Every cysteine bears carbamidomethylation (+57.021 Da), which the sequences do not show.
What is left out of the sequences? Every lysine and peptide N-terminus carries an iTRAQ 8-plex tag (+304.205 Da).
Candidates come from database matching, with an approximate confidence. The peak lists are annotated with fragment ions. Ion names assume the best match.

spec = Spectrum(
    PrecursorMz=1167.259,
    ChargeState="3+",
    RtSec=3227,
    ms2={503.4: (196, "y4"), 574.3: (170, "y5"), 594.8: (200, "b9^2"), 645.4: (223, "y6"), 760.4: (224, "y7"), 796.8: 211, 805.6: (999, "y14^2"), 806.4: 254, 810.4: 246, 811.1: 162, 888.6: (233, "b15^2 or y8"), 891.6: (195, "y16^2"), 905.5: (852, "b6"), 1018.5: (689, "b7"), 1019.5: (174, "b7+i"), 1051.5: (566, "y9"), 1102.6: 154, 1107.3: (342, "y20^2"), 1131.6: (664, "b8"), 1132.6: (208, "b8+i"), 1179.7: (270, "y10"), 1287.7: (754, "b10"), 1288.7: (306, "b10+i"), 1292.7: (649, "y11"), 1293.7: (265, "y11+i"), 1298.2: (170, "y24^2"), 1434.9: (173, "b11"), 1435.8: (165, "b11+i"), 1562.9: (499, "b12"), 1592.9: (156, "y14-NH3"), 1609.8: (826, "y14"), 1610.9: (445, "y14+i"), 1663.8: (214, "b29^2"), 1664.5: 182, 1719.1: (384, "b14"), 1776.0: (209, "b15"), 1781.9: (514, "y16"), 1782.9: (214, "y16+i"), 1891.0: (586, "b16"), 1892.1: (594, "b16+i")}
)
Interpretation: DGDDVVILGVFQGVGDPGYLQYQDAANTLR
Conf.: 99%
Modifications: only the fixed ones
Cleavages seen: 18 of 29
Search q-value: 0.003
Protein match: Protein disulfide-isomerase A4 (Pdia4, P38659)
Protein positions: 300-329
Observed mass: 3498.755 Da

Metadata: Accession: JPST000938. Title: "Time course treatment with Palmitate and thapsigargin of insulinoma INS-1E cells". Material from Rattus rattus was analysed. Experimental condition: material: INS-1E insulinoma cells; strain: INS-1E. Digestion was done with trypsin. Acquisition details: instrument LTQ Orbitrap Velos, fragmentation CID. Fragments were measured at unit resolution, so match them within 0.5 m/z.